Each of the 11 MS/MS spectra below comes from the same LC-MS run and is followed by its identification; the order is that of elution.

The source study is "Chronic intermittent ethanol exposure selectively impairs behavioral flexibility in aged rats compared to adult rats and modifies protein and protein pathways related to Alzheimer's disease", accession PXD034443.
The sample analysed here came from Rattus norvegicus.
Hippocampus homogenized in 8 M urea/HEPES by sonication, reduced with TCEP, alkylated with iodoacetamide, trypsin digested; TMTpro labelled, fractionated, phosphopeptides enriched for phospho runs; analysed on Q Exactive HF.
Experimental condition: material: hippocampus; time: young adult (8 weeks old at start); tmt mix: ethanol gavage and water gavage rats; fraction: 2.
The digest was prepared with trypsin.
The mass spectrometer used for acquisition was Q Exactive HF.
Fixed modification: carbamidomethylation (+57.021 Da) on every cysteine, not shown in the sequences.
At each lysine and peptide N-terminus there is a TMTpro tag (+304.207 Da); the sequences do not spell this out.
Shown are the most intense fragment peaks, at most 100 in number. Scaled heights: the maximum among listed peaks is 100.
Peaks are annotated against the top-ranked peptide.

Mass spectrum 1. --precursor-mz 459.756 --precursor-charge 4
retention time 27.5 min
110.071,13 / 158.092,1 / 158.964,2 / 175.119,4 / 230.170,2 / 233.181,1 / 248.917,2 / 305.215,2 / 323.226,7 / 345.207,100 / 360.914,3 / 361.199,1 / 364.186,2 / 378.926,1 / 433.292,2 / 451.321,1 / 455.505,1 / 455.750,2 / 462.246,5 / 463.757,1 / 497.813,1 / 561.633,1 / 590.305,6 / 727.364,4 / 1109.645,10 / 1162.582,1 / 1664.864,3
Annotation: 110.071 imm H; 1109.645 b4+; 590.305 y4+; 462.246 y3+; 175.119 y1+; 727.364 y5+; 305.215 tag ion; 364.186 y5++; 433.292 b2++; 158.092 y1-NH3+; 497.813 b3++; 361.199 y2+
Ranking:
  QKEDHQTWR	secure, 99%

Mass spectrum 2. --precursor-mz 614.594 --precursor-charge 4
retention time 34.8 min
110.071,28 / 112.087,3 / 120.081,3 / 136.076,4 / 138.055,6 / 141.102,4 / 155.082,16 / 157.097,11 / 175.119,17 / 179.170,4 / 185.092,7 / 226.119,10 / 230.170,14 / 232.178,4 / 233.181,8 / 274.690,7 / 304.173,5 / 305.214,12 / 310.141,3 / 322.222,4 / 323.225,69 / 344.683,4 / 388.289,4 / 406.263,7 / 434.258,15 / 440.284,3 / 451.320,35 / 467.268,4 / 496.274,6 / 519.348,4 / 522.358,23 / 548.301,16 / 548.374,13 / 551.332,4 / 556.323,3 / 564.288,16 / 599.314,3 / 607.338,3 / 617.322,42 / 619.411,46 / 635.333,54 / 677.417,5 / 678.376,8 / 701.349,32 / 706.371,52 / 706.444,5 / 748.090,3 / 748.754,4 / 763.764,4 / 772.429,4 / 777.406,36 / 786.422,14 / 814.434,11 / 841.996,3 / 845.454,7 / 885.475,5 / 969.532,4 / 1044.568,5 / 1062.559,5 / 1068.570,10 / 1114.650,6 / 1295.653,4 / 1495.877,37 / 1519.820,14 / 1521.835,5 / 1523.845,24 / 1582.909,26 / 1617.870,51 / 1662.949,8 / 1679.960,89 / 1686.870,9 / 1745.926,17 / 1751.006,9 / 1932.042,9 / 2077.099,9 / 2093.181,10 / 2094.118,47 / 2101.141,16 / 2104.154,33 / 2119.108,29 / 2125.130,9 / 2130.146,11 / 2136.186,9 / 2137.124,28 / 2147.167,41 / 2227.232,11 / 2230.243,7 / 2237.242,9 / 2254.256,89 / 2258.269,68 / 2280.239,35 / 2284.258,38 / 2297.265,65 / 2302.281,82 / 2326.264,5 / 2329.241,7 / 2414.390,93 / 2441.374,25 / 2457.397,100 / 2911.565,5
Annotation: 635.333 b3+; 706.371 b4+; 619.411 y3+; 617.322 b3-H2O+; 777.406 b5+; 451.320 y1+; 110.071 imm H; 522.358 y2+; 548.301 b2+; 434.258 b1+; 305.214 tag ion; 678.376 a4+; 406.263 a1+; 706.444 y4+; 607.338 a3+; 112.087 imm R-NH3
Ranking:
  ENSAAPSPIRPHSTSPAK	secure, 99%

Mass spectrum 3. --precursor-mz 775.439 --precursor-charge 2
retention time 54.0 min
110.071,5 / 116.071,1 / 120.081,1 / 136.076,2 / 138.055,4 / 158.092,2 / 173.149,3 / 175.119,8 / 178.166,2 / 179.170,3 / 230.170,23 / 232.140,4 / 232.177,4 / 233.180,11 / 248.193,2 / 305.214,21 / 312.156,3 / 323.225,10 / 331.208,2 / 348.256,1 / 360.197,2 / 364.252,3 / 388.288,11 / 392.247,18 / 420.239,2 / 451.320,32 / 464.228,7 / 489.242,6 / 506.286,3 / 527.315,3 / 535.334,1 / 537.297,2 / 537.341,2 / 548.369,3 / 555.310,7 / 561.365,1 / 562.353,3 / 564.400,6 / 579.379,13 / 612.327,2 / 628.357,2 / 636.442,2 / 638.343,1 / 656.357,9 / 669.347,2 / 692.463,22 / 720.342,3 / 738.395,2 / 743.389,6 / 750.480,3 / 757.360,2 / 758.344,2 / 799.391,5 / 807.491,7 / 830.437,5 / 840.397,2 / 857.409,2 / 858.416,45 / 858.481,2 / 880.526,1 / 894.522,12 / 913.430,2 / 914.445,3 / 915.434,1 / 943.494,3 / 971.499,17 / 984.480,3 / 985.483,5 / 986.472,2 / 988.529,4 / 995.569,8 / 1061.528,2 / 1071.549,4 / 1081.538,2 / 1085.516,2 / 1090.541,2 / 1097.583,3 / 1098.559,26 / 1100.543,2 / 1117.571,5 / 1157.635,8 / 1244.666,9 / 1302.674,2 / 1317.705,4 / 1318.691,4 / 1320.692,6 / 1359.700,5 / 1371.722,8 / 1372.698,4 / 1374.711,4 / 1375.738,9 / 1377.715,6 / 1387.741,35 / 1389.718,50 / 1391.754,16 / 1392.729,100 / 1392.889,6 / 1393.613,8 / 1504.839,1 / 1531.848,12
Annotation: 858.416 b5+; 451.320 y1+; 692.463 y3+; 305.214 tag ion; 392.247 b1+; 971.499 b6+; 579.379 y2+; 894.522 y5+; 656.357 b3+; 995.569 y6+; 555.310 b2+; 807.491 y4+; 743.389 b4+; 364.252 a1+; 527.315 a2+; 562.353 y2-NH3+; 136.076 imm Y; 628.357 a3+; 537.297 b2-H2O+; 638.343 b3-H2O+; 561.365 y2-H2O+
Ranking:
  SYTSDLQK	secure, 99%

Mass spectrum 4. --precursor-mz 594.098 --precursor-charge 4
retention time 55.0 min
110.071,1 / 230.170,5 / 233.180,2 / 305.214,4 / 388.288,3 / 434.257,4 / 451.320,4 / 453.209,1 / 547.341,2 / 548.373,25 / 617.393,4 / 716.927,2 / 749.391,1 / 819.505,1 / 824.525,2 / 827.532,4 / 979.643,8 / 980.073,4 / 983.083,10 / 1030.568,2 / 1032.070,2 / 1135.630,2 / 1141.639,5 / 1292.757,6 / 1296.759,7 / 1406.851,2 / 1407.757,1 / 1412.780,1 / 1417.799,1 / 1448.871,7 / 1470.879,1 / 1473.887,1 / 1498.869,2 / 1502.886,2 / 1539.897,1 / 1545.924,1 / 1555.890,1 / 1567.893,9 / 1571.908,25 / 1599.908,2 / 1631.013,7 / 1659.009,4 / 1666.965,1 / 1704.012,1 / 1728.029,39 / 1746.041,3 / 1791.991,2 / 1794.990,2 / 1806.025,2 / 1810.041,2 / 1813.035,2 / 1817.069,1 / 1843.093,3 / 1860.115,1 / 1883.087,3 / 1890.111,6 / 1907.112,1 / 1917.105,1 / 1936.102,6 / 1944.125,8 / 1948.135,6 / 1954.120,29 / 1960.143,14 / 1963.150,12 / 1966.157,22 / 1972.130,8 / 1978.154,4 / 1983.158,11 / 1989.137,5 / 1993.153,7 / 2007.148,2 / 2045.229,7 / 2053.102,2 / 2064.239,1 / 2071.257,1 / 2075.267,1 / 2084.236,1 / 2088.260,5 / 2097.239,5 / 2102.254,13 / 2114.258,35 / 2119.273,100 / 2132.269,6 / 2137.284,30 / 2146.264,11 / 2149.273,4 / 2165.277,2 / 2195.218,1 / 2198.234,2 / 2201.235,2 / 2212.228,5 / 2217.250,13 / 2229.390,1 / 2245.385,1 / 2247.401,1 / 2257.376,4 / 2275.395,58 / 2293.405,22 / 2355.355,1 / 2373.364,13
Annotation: 1728.029 b10-H3PO4+; 548.373 y2+; 2373.364 p+; 979.643 b3+; 1448.871 b7+; 1631.013 a9+; 1296.759 y9-H3PO4+; 305.214 tag ion; 451.320 y1+; 1659.009 b9+; 827.532 y5-H3PO4+; 434.257 b1+; 617.393 y3-H3PO4+; 547.341 b2+; 1545.924 b8+
Ranking:
  EIKPSERPLS[+79.9663]PK	secure, 99%

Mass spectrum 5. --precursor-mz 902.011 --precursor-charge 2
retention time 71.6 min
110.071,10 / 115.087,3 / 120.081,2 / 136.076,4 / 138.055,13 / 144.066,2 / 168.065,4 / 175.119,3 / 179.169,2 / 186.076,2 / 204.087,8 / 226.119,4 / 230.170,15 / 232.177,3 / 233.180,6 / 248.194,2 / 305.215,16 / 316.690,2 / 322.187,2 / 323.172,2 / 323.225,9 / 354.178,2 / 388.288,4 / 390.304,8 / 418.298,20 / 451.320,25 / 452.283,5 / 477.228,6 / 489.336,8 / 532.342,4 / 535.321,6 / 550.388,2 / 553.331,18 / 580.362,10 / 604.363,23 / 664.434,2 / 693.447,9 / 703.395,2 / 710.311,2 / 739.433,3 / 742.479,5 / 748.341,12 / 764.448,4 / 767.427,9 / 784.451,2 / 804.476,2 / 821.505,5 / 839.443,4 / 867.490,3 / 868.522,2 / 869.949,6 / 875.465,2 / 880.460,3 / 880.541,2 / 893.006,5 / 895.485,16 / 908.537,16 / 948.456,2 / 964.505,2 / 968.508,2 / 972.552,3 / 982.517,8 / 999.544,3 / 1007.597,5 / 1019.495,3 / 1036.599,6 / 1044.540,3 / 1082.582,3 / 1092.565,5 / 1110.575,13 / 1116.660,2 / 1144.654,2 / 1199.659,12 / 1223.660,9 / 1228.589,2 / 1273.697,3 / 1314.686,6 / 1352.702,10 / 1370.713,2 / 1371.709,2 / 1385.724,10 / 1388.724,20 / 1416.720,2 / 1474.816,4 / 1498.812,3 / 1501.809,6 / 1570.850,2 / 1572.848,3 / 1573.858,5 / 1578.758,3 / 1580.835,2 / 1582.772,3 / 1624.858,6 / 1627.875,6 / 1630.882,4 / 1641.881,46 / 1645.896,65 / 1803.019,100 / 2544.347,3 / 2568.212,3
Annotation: 1803.019 p+; 451.320 y1+; 604.363 b3+; 418.298 b1+; 895.485 b5+; 908.537 y5+; 305.215 tag ion; 1110.575 b7+; 1199.659 y7+; 1352.702 b9+; 1385.724 y9+; 580.362 y2+; 1223.660 b8+; 767.427 b4+; 693.447 y3+; 982.517 b6+; 489.336 b2+; 390.304 a1+; 1036.599 y6+; 1314.686 y8+; 893.006 p-H2O++; 1092.565 b7-H2O+; 821.505 y4+; 136.076 imm Y; 739.433 a4+; 1082.582 a7+; 867.490 a5+; 964.505 b6-H2O+; 804.476 y4-NH3+
Ranking:
  LADYQSQLEK	secure, 99%

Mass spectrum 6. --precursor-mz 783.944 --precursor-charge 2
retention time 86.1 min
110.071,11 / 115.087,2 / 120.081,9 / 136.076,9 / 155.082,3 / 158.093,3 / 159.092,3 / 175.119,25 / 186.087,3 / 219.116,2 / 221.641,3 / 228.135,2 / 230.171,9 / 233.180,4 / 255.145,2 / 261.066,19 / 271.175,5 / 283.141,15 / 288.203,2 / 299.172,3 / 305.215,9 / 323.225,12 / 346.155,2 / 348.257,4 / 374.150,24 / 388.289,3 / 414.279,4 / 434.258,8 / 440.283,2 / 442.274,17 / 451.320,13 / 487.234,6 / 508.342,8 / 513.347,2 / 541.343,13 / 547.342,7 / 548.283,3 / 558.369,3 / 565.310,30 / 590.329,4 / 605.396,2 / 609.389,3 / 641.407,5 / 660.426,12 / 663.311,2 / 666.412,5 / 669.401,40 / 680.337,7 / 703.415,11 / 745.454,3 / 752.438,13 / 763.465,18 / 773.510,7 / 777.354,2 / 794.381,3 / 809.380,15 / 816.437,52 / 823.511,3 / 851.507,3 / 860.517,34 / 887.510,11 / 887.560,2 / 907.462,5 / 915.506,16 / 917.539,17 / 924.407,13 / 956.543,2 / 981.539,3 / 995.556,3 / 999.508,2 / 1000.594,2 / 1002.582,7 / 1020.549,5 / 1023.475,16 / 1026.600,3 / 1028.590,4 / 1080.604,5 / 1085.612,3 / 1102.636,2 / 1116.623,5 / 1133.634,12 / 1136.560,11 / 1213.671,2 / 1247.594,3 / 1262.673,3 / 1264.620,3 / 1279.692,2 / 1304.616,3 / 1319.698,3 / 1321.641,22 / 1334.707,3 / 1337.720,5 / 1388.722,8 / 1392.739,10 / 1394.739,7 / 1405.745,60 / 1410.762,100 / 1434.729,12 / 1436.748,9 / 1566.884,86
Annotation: 1566.884 p+; 565.310 y4+; 175.119 y1+; 1133.634 y9+; 660.426 b3+; 136.076 imm Y; 305.215 tag ion; 434.258 b1+; 1002.582 b6+; 680.337 y5+; 547.342 b2+; 773.510 b4+; 1116.623 b7+; 907.462 y7+; 1020.549 y8+; 271.175 y2-NH3+; 158.093 y1-NH3+; 794.381 y6+; 548.283 y4-NH3+; 663.311 y5-NH3+; 1279.692 b8+; 777.354 y6-NH3+; 887.560 b5+; 288.203 y2+
Ranking:
  ELLLNDNYLR	secure, 99%

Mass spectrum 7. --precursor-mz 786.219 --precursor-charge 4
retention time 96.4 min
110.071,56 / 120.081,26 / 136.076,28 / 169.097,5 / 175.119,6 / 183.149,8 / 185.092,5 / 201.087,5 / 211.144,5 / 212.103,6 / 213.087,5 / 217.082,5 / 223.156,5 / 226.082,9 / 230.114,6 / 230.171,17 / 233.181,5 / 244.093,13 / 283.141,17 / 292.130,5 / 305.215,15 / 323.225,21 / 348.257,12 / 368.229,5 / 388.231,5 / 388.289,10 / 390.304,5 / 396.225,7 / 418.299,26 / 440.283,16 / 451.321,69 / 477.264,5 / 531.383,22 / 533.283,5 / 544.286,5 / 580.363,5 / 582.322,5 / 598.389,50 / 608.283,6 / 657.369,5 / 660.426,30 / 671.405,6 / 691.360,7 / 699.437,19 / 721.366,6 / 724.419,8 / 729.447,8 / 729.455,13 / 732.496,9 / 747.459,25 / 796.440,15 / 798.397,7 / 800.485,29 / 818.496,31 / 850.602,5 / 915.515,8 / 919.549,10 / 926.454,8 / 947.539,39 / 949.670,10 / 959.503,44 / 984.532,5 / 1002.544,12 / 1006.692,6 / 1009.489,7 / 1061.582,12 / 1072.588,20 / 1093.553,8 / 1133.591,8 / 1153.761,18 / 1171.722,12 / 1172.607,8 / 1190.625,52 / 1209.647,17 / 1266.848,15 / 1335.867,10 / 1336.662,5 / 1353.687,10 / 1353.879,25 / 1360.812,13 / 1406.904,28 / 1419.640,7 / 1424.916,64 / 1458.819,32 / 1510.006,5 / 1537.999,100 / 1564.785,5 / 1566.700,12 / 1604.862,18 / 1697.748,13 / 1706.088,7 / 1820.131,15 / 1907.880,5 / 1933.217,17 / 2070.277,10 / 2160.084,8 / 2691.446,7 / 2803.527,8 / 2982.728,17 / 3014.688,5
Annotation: 1537.999 b9+; 451.321 y1+; 1424.916 b8+; 110.071 imm H; 959.503 y5+; 136.076 imm Y; 1406.904 b8-H2O+; 120.081 imm F; 1353.879 b7+; 1072.588 y6+; 1604.862 y11+; 1153.761 b5+; 283.141 PAN internal; 1933.217 b13+; 1209.647 y7+; 1266.848 b6+; 305.215 tag ion; 796.440 y4+; 1820.131 b12+; 1335.867 b7-H2O+; 2070.277 b14+; 949.670 b3+; 183.149 IP-CO internal; 1706.088 b11+; 396.225 IPAN internal; 1006.692 b4+; 533.283 PANIH internal; 850.602 b2+; 580.363 y2+; 217.082 DT internal; 1510.006 a9+; 211.144 IP internal; 169.097 PA internal
Ranking:
  KLVGFISAIPANIHIYDTEK	probable, 90%
  LKVGFISAIPANIHIYDTEK	outside chance, 5%
The order of two neighbouring residues is in doubt.

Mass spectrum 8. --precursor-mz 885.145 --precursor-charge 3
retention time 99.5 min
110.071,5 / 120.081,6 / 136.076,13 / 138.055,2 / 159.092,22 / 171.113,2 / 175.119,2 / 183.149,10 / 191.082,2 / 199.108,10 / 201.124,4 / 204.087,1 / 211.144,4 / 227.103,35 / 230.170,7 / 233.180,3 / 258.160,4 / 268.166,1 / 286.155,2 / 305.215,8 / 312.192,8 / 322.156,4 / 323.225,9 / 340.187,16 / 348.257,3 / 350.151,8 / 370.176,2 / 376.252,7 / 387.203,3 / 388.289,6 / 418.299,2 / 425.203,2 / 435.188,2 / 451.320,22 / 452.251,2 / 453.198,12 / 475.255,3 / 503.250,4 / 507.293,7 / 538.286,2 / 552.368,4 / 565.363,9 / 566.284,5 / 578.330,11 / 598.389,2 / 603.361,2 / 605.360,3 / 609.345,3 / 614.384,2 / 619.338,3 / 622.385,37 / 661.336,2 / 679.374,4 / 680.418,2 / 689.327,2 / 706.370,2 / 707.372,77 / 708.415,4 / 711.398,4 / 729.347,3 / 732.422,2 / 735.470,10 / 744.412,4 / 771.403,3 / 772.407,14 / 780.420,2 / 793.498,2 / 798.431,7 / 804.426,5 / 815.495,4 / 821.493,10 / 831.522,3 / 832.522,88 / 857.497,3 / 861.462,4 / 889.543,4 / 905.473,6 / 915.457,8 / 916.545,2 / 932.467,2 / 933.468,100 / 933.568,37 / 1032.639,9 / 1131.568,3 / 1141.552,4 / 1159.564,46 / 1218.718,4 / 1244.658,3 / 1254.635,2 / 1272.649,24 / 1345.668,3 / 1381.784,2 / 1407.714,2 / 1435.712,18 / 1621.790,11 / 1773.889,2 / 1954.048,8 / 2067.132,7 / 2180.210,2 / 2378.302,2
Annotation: 933.468 b6+; 832.522 y5+; 707.372 b4+; 1159.564 b8+; 622.385 y3+; 933.568 y6+; 227.103 EP internal; 1272.649 b9+; 159.092 imm W; 451.320 y1+; 1435.712 b10+; 340.187 PEI internal; 136.076 imm Y; 453.198 EPEP internal; 1621.790 b11+; 578.330 b3+; 735.470 y4+; 199.108 TP internal; 183.149 PI-CO internal; 1032.639 y7+; 565.363 y2+; 350.151 YW internal; 305.215 tag ion; 915.457 b6-H2O+; 312.192 TPI internal; 507.293 b2+; 376.252 b1+; 905.473 a6+; 804.426 b5+; 566.284 PEPEI internal; 503.250 PEIY internal; 815.495 y5-NH3+; 201.124 VT internal; 322.156 YW-CO internal; 1218.718 y8+; 679.374 a4+; 211.144 PI internal; 258.160 WV-CO internal; 1141.552 b8-H2O+; 348.257 a1+; 387.203 WVT internal; 729.347 PEPEIY internal; 605.360 y3-NH3+; 1131.568 a8+; 1244.658 a9+; 171.113 IG internal; 916.545 y6-NH3+; 286.155 WV internal; 1407.714 a10+; 1254.635 b9-H2O+; 689.327 PEIYW internal; 1381.784 y9+; 268.166 PIG internal
Ranking:
  AMAEPEPEIYWVTPIGNK	secure, 99%

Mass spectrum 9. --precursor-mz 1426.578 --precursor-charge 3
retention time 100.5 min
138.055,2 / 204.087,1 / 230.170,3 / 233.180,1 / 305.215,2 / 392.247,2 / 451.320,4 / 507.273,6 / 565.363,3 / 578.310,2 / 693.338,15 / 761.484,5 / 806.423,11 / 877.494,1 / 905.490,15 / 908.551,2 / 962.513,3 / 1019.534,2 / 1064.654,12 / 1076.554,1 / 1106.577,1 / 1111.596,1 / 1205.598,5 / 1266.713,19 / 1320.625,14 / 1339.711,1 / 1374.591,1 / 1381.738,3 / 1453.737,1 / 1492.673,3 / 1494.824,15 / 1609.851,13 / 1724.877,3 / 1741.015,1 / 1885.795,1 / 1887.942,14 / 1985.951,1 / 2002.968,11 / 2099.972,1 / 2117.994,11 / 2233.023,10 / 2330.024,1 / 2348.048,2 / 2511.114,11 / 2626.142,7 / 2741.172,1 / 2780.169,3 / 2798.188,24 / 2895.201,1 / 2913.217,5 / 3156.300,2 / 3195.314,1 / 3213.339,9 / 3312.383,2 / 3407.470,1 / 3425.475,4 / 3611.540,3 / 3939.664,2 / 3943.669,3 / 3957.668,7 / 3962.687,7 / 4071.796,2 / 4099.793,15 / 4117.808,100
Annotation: 1266.713 y8+; 693.338 b4+; 1494.824 y10+; 905.490 b6+; 1320.625 b11+; 1609.851 y11+; 1064.654 y6+; 806.423 b5+; 507.273 b2+; 761.484 y4+; 1205.598 b10+; 451.320 y1+; 565.363 y2+; 962.513 b7+; 1381.738 y9+; 1724.877 y12+; 1492.673 b13+; 908.551 y5+; 305.215 tag ion; 1019.534 b8+; 578.310 b3+; 392.247 b1+; 1076.554 b9+; 877.494 a6+
Ranking:
  SDADLVGGGEDGDDY[+79.9663]DDDDY[+79.9663]DDIDSDRFPVNK	secure, 99%

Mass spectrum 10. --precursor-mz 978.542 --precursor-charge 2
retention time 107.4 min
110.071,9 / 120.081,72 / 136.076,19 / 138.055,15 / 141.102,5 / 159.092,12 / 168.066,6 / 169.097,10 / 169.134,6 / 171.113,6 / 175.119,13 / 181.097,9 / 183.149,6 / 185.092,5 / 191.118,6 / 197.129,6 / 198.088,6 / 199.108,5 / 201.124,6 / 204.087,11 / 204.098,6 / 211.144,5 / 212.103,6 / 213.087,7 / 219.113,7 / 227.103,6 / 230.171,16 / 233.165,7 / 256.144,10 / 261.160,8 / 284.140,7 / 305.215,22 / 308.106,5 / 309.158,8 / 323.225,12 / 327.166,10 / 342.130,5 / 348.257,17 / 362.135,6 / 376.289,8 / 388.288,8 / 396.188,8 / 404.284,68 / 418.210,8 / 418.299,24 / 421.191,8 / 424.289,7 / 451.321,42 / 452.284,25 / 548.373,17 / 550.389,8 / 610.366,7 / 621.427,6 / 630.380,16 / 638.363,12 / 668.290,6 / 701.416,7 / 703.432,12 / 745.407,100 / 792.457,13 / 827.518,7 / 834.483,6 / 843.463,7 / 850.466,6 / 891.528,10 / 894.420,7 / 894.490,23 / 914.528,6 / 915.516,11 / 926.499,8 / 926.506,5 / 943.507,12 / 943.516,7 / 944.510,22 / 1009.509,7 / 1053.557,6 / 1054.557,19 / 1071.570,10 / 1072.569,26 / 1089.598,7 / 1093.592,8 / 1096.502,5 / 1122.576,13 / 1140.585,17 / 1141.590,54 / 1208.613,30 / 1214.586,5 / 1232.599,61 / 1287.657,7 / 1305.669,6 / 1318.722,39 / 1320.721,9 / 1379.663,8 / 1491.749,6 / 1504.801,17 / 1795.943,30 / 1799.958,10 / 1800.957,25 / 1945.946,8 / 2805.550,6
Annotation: 120.081 imm F; 1318.722 y12+; 452.284 b1+; 894.490 y8+; 305.215 tag ion; 1504.801 y13+; 175.119 y1+; 159.092 imm W; 638.363 b2+; 424.289 a1+; 1009.509 y9+; 610.366 a2+; 834.483 b4+
Ranking:
  FWPVLDATFVMVAR	probable, 90%

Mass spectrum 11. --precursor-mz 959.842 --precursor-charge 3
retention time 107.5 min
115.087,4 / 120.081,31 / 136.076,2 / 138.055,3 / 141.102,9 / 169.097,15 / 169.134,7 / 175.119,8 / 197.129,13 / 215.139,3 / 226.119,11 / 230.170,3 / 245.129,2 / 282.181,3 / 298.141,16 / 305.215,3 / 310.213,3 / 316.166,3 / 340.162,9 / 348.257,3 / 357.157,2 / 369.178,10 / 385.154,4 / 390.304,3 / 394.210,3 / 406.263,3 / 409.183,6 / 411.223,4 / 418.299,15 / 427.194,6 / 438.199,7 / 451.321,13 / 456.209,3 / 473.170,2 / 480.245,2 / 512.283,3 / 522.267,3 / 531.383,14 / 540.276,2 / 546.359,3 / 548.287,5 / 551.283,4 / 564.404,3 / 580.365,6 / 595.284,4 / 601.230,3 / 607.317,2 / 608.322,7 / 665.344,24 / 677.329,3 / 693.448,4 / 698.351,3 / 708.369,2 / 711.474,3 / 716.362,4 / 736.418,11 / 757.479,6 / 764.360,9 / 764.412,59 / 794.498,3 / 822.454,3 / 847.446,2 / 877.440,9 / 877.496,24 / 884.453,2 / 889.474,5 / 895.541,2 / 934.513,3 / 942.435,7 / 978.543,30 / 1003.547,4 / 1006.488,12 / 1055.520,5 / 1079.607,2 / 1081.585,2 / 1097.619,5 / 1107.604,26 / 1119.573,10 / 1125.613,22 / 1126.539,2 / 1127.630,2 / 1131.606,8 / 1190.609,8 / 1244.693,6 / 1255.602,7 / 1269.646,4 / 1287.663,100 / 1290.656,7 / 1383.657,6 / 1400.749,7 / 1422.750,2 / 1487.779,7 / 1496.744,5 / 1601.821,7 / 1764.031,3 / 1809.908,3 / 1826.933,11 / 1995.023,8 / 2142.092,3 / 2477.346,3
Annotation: 120.081 imm F; 418.299 b1+; 531.383 b2+; 451.321 y1+; 1131.606 b7+; 757.479 b4+; 580.365 y2+; 1244.693 b8+; 1003.547 b6+; 693.448 y3+; 794.498 y4+; 305.215 tag ion; 390.304 a1+; 895.541 y5+
Ranking:
  LIPEMDQIFTDVEM[+15.9949]TTLEK	probable, 90%